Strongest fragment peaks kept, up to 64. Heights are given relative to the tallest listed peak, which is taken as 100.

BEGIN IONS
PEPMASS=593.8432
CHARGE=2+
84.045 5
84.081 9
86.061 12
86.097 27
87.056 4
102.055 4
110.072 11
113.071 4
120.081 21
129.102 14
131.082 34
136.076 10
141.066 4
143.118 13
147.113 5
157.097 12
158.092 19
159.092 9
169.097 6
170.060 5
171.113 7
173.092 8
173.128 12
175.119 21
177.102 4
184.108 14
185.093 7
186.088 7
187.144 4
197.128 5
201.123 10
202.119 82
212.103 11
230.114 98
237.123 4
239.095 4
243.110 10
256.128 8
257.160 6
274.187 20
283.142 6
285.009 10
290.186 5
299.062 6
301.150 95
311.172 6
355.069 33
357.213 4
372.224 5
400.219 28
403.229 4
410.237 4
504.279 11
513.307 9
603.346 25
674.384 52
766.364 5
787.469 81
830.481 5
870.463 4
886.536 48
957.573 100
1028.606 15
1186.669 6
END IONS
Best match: (+57.02)-TAAVLAVTEVR
Certainty: 0.80
Measured neutral mass: 1185.672 Da
Assignments: 957.573 -> y9 | 230.114 -> b2 | 301.150 -> b3 | 202.119 -> a2 | 787.469 -> y7 | 674.384 -> y6 | 886.536 -> y8 | 131.082 -> a1 | 400.219 -> b4 | 86.097 -> immonium L/I | 603.346 -> y5 | 175.119 -> y1 | 274.187 -> y2 | 158.092 -> y1-NH3 | 1028.606 -> y10 | 143.118 -> internal AV-CO | 173.128 -> internal VT-CO | 504.279 -> y4 | 212.103 -> b2-H2O | 201.123 -> internal VT | 513.307 -> b5 | 171.113 -> internal AV | 283.142 -> b3-H2O | 257.160 -> y2-NH3 | 372.224 -> a4 | 84.045 -> immonium E-H2O | 403.229 -> y3 | 102.055 -> immonium E

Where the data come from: The specimen is from Verticillium dahliae JR2. Recorded for this sample: strain: JR2; material: mycelium; medium: simulated xylem medium; time: 2 days; extract: GFP pull-down eluate. Digestion: trypsin. The instrument was Q Exactive HF. The peak lists were processed by MaxQuant, which moves fragments of known charge to their 1+ m/z.